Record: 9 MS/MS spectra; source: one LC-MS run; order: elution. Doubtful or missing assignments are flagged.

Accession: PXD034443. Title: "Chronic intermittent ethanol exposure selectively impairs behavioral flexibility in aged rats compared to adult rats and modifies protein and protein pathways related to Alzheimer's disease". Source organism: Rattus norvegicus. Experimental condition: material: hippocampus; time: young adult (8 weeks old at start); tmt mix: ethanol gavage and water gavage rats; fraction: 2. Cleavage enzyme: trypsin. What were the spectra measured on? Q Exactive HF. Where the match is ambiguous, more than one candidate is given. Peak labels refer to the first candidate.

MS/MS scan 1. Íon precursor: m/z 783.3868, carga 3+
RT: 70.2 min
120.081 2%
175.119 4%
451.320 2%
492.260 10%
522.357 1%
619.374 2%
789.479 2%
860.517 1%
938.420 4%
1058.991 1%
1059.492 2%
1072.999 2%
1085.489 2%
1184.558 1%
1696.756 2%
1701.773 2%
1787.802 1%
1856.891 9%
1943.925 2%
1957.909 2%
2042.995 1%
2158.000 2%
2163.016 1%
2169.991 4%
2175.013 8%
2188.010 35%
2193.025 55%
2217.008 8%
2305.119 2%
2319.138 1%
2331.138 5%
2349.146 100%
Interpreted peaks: 175.119 = y1 +R, 492.260 = y4 +SVM, 619.374 = b4, 789.479 = b6 +LG, 860.517 = b7 +A, 1856.891 = b19, 1943.925 = b20 +S, 2042.995 = b21 +V
Best match: [+304.2071]-SGLGLGAASGSTSGSGPADSVMR, carrying a sodium ion in place of a proton (+21.982 Da) at an undetermined site
ID confidence: 40%
Precursor neutral mass: 2347.139 Da

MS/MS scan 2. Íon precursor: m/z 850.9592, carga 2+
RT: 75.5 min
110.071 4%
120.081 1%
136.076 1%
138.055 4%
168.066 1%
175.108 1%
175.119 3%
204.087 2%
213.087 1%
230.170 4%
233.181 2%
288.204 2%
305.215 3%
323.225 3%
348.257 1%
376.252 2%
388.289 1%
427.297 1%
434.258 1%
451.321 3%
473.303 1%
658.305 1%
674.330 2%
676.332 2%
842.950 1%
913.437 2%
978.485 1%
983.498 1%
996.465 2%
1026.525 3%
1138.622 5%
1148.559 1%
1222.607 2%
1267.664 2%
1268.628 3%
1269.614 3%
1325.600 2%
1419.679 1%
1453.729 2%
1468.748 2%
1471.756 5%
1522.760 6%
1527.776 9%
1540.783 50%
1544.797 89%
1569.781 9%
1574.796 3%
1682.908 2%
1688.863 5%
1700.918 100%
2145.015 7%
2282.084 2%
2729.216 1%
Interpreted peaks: none made
Best match: no reliable match
Precursor neutral mass: 1699.904 Da

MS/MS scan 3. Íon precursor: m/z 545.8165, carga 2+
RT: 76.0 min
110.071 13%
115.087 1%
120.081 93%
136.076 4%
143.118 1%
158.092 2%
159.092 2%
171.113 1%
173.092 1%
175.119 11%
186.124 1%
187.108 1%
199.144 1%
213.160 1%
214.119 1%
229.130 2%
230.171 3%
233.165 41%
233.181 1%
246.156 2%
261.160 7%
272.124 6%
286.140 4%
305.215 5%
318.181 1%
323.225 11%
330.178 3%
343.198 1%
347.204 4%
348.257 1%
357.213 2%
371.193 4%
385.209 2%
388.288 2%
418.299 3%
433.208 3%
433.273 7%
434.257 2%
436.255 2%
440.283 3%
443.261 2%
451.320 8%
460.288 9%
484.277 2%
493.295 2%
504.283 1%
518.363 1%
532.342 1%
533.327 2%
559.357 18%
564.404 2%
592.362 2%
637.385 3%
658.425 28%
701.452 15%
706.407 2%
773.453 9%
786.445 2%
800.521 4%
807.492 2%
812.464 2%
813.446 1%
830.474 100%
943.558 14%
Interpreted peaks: 175.119 = y1 +R, 246.156 = y2 +A, 347.204 = y3 +T, 460.288 = y4 +L, 559.357 = y5 +V, 658.425 = y6 +V, 773.453 = y7 +D, 830.474 = y8 +G, 943.558 = y9 +L, 261.160 = b2 +FL, 318.181 = b3 +G, 433.208 = b4 +D, 158.092 = y1-NH3, 229.130 = y2-NH3, 330.178 = y3-NH3, 443.261 = y4-NH3, 812.464 = y8-H2O, 813.446 = y8-NH3, 233.165 = a2, 143.118 = int(LG-CO), 171.113 = int(LG), 173.092 = int(TA), 199.144 = int(VV), 213.160 = int(VL), 272.124 = int(GDV), 286.140 = int(LGD), 371.193 = int(GDVV), 385.209 = int(LGDV), 120.081 = immonium F
Best match: FLGDVVLTAR
ID confidence: 99%
Intensity explained: 77% | Precursor neutral mass: 1089.618 Da

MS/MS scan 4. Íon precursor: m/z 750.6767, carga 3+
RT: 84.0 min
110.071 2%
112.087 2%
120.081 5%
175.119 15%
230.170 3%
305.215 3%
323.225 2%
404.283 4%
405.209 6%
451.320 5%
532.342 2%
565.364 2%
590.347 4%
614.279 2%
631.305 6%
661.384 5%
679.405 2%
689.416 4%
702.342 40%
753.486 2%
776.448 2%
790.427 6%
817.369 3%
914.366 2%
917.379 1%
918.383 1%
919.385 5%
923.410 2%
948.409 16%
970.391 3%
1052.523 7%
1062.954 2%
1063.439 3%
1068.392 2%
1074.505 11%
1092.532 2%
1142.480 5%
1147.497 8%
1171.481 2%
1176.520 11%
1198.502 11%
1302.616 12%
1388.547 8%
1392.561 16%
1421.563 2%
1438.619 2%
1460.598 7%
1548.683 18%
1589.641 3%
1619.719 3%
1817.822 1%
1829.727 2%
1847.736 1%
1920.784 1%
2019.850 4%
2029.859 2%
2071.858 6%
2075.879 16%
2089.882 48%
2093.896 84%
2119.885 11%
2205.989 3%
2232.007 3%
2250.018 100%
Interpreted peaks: 175.119 = y1 +R, 405.209 = y3 +TE, 631.305 = y5 +PE, 702.342 = y6 +A, 817.369 = y7 +D, 948.409 = y8 +M, 1063.439 = y9 +D, 1176.520 = y10 +I, 1460.598 = y12 +FD[+21.9819], 1589.641 = y13 +E, 404.283 = b1 +[+304.2071]-V, 532.342 = b2 +Q, 661.384 = b3 +E, 790.427 = b4 +E, 1074.505 = b6 +FD[+21.9819], 1302.616 = b8 +ID, 1548.683 = b10 +MD, 1619.719 = b11 +A, 614.279 = y5-NH3, 1829.727 = y15-NH3, 2250.018 = precursor, 112.087 = immonium R-NH3, 120.081 = immonium F, 305.215 = cleaved tag
Best match: [+304.2071]-VQEEFDIDMDAPETER and a sodium ion in place of a proton (+21.982 Da), position not fixed by the fragments
ID confidence: 90%
Precursor neutral mass: 2249.008 Da

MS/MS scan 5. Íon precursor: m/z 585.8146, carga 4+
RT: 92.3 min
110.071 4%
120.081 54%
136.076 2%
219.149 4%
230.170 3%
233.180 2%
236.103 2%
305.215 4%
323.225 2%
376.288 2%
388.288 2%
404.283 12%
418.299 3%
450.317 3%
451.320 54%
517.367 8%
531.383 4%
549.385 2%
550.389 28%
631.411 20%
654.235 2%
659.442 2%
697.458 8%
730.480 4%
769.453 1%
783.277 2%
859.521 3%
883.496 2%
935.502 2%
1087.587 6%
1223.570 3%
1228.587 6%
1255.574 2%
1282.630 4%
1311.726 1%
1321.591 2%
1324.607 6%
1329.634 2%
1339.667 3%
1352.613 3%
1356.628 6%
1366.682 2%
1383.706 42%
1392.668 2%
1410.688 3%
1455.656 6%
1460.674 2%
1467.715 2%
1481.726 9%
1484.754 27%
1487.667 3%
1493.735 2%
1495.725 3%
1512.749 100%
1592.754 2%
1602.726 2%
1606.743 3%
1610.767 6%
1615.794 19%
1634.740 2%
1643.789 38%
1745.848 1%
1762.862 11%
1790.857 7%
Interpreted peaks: 451.320 = y1 +K[+304.2071], 550.389 = y2 +V, 697.458 = y3 +F, 1282.630 = y8, 1410.688 = y9 +Q, 1481.726 = y10 +A, 1610.767 = y11 +E, 404.283 = b1 +[+304.2071]-V, 517.367 = b2 +L, 631.411 = b3 +N, 730.480 = b4 +V, 859.521 = b5 +E, 1383.706 = b10, 1512.749 = b11 +E, 1643.789 = b12 +M, 1790.857 = b13 +F, 1392.668 = y9-H2O, 1592.754 = y11-H2O, 1366.682 = b10-NH3, 1495.725 = b11-NH3, 376.288 = a1, 1484.754 = a11, 1615.794 = a12, 1762.862 = a13, 120.081 = immonium F, 305.215 = cleaved tag
Best match: [+304.2071]-VLNVEAQSTDEMFVK[+304.2071], carrying a sodium ion in place of a proton (+21.982 Da) at an undetermined site
ID confidence: 90%
Precursor neutral mass: 2339.229 Da

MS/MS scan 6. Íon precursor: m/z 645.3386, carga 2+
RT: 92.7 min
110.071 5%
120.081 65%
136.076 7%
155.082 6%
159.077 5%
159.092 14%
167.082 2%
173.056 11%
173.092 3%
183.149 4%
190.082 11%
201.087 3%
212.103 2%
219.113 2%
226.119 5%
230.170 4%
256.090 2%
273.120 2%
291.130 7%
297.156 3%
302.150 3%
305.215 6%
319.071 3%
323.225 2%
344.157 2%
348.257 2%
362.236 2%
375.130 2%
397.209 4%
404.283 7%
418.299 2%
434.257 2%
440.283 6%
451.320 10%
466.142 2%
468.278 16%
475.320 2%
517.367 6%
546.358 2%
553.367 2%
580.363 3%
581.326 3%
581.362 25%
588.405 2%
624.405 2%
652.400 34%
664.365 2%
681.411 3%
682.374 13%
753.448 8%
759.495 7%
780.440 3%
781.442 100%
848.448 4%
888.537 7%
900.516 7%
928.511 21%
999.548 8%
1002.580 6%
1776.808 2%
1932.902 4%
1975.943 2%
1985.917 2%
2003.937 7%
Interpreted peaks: 190.082 = y2 +GN, 291.130 = y3 +T, 468.278 = b1 +[+304.2071]-Y, 581.362 = b2 +L, 652.400 = b3 +A, 781.442 = b4 +E, 928.511 = b5 +F, 999.548 = b6 +A, 173.056 = y2-NH3, 273.120 = y3-H2O, 344.157 = y4-H2O, 440.283 = a1, 553.367 = a2, 624.405 = a3, 753.448 = a4, 900.516 = a5, 155.082 = int(AT-H2O), 159.077 = int(TG), 173.092 = int(AT), 201.087 = int(AE), 219.113 = int(FA), 120.081 = immonium F, 136.076 = immonium Y, 305.215 = cleaved tag
Best match: [+304.2071]-YLAEFATGN
ID confidence: 99%
Intensity explained: 69% | Precursor neutral mass: 1288.663 Da

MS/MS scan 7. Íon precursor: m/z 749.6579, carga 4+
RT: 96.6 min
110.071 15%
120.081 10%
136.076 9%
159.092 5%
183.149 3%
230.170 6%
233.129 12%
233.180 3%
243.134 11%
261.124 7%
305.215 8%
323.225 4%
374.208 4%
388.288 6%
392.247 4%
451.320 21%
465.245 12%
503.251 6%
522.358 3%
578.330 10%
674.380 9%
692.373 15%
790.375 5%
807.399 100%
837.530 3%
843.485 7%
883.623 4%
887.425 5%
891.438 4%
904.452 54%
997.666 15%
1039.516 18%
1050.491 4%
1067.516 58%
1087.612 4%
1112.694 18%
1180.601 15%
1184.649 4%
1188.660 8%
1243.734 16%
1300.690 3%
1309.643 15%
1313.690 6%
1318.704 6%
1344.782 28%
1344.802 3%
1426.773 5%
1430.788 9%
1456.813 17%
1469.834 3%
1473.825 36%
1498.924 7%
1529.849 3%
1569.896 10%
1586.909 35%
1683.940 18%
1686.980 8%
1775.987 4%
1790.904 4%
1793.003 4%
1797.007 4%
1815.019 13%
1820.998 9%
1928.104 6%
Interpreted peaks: 451.320 = y1 +K[+304.2071], 883.623 = y2 +K[+304.2071], 997.666 = y3 +N, 1112.694 = y4 +D, 1243.734 = y5 +M, 1344.782 = y6 +T, 1473.825 = y7 +E, 1586.909 = y8 +L, 843.485 = y9(2+) +V, 1815.019 = y10 +E, 1928.104 = y11 +L, 465.245 = b1 +[+304.2071]-C[+57.0215], 578.330 = b2 +I, 692.373 = b3 +N, 807.399 = b4 +D, 904.452 = b5 +P, 1067.516 = b6 +Y, 1180.601 = b7 +L, 1309.643 = b8 +E, 1797.007 = y10-H2O, 790.375 = b4-NH3, 887.425 = b5-NH3, 1050.491 = b6-NH3, 1039.516 = a6, 233.129 = int(PY-CO), 243.134 = int(LE), 261.124 = int(PY), 374.208 = int(PYL), 503.251 = int(PYLE), 136.076 = immonium Y, 305.215 = cleaved tag
Best match: [+304.2071]-C[+57.0215]INDPYLEVLETMDNK[+304.2071]K[+304.2071] via the M+1 peak
ID confidence: 99%
Intensity explained: 73% | Precursor neutral mass: 2994.602 Da (M+1 peak)

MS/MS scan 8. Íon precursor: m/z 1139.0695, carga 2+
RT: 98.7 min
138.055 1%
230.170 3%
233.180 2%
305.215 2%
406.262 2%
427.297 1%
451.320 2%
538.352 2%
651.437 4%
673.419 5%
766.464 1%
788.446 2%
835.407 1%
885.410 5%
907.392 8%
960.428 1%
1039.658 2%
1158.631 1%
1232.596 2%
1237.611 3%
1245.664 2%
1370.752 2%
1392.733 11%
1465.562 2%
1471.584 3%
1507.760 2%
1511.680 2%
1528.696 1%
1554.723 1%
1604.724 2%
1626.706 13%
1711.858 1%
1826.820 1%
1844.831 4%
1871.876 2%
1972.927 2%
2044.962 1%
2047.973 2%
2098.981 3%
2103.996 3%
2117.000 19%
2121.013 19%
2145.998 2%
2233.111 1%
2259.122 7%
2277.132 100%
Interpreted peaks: 451.320 = y1 +K[+304.2071], 538.352 = y2 +S, 651.437 = y3 +I, 766.464 = y4 +D, 1158.631 = y8, 1245.664 = y9 +S, 1392.733 = y10 +F, 1507.760 = y11 +D, 1711.858 = y13 +GF, 1871.876 = y14 +C[+57.0215], 406.262 = b1 +[+304.2071]-T, 885.410 = b5, 1511.680 = b11, 1626.706 = b12 +D, 1826.820 = b14 +IS, 2277.132 = precursor, 305.215 = cleaved tag
Best match: [+304.2071]-TC[+57.0215]GFDFSGALEDISK[+304.2071] with a sodium ion in place of a proton (+21.982 Da); the site is not settled
ID confidence: 90%
Precursor neutral mass: 2276.124 Da

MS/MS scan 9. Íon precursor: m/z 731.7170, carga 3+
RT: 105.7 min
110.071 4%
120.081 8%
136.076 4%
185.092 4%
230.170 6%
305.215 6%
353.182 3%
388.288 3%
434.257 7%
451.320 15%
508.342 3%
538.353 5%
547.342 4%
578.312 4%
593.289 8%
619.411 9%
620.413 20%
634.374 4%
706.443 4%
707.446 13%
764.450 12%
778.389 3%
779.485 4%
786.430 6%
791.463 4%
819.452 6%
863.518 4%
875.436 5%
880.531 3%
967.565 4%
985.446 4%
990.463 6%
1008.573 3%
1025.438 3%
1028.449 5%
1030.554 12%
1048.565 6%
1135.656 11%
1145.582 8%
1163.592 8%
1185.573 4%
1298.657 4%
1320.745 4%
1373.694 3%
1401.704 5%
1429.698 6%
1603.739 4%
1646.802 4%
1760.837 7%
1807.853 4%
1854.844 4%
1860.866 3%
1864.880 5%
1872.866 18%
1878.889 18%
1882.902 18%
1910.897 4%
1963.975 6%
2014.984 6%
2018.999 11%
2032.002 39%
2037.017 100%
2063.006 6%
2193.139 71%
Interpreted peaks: 451.320 = y1 +K[+304.2071], 538.353 = y2 +S, 764.450 = y4 +PE, 1008.573 = y6 +LM, 1145.582 = y7 +D[+21.9819], 1373.694 = y9 +LD, 1646.802 = y11 +SW, 434.257 = b1 +[+304.2071]-E, 547.342 = b2 +L, 634.374 = b3 +S, 1048.565 = b6 +WLD, 1185.573 = b7 +D[+21.9819], 1298.657 = b8 +L, 1429.698 = b9 +M, 1030.554 = b6-H2O, 1401.704 = a9, 2193.139 = precursor, 305.215 = cleaved tag
Best match: [+304.2071]-ELSWLDDLMPESK[+304.2071] with a sodium ion in place of a proton (+21.982 Da) (unlocalised)
ID confidence: 90%
Precursor neutral mass: 2192.129 Da